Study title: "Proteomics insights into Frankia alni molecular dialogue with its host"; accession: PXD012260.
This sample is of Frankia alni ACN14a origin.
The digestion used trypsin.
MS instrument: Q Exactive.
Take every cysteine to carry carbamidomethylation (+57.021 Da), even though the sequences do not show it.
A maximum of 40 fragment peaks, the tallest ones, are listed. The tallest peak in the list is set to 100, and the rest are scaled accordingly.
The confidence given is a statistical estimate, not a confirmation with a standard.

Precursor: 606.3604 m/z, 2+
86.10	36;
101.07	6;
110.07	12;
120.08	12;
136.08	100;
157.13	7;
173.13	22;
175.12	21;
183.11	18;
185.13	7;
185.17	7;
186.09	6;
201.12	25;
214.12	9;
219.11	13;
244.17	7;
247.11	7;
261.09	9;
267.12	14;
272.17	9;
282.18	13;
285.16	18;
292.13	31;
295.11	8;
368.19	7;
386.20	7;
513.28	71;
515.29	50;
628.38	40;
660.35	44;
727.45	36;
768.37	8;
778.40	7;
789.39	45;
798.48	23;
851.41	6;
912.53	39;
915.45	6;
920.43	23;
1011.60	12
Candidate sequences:
1. VTVNAVLPGSVR: 99%
Modified residues: none
Mass error: +2.4 ppm
Cleavages seen: 7 of 11
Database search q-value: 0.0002
Protein match: 3-ketoacyl-CoA reductase (fabG, Q0REB9)
Organism: Frankia alni
Observed mass: 1210.706 Da
Order not shown by the fragments: V1-T2, P8-V11
Assigned peaks: Imm-L/I 86.10; a2 173.13; y1 175.12; b2-H2O 183.11; b2 201.12; b3-H2O 282.18; int. VNA 285.16; int. TVNA 386.20; y5 515.29; y6 628.38; y7 727.45; y8 798.48; y9 912.53; y10 1011.60
Further peaks fit a co-eluting peptide: GAYMEFPGSPR, charge 2, m/z 606.28; its peaks: y2 272.17; b3 292.13; y5 513.28; y6 660.35; y7 789.39; y8 920.43